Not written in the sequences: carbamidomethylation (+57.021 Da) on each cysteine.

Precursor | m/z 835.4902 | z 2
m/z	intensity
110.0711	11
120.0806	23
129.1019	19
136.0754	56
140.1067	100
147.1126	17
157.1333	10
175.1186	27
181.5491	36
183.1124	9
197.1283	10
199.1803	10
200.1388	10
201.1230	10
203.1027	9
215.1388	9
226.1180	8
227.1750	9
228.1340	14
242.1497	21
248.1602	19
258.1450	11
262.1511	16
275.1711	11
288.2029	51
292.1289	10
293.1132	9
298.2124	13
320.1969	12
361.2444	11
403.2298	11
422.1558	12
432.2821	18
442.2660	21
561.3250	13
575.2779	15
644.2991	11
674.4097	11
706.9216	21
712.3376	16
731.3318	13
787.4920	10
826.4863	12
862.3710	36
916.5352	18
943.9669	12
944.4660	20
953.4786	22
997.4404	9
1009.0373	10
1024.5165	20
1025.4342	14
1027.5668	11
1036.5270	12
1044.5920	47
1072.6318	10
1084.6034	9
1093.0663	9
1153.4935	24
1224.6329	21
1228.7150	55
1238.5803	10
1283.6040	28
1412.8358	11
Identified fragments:
| m/z | ion |
|---|---|
| 147.1126 | y1 |
| 248.1602 | y2 |
| 361.2444 | y3 |
| 432.2821 | y4 |
| 561.3250 | y5 |
| 674.4097 | y6 |
| 787.4920 | y7 |
| 916.5352 | y8 |
| 1044.5920 | y9 |
| 1228.7150 | y10 |
| 1412.8358 | y11 |
| 706.9216 | y11++ |
| 258.1450 | b3 |
| 442.2660 | b4 |
| 129.1019 | y1-H2O |
| 1027.5668 | y9-NH3 |
| 826.4863 | prec-H2O++ |
Call: SGLK[Propionyl]K[Propionyl]QELLEALTK
How sure: fairly confident
Elemental formula: C75H132N18O24 | Mass error: -0.2 ppm | Share of listed intensity explained: 28% | Bonds covered: 11 of 13 | Protein match: X-ray repair cross-complementing protein 6 (XRCC6, P12956) | Residues the ladder does not order: S1-L3

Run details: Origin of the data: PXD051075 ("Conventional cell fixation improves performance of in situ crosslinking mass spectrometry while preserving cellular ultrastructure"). Species listed for the study: Escherichia coli and Homo sapiens. Sample details: strain: A549; material: cells; treatment: 4% formaldehyde fixation; dose: 1 mM labeling reagent; time: 30 min labeling; medium: Ham's F-12K with 10% FBS. Protein digestion was performed with trypsin. MS2 spectra: HCD, acquired on Orbitrap Eclipse.